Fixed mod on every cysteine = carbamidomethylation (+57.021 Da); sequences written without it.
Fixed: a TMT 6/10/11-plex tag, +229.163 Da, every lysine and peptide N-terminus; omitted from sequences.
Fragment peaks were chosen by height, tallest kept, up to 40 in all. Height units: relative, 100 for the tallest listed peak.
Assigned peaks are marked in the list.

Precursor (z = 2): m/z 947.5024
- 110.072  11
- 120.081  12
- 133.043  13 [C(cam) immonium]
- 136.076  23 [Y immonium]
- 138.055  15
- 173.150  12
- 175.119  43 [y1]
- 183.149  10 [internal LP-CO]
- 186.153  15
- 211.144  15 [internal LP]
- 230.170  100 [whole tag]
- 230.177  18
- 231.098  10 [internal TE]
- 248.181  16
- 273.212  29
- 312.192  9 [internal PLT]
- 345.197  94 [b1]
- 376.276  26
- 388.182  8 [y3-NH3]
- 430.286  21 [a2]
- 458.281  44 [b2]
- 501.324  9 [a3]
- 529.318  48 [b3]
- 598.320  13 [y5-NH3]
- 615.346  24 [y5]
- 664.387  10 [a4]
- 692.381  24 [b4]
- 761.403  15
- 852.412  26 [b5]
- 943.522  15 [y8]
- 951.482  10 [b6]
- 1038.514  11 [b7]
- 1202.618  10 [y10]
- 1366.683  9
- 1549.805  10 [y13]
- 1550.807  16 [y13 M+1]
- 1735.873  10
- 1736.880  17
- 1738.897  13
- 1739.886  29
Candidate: DLAYCVSQLPLTER (99%)
Modifications: only the fixed ones | Monoisotopic mass: 1892.9869 Da | Precursor mass error: +1.8 ppm | Matched intensity: 72% | From protein: Condensin complex subunit 1 (NCAPD2, Q15021) | Protein positions: 1225-1238 | Stretches of unproven order: Q8-L9, P10-E13

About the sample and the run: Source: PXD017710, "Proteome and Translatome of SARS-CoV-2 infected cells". Biological source: Homo sapiens. The sample: run type: fraction series; material: cells; fraction: 4. Protease: trypsin. The mass spectrometer used was Q Exactive HF, with HCD as the fragmentation method.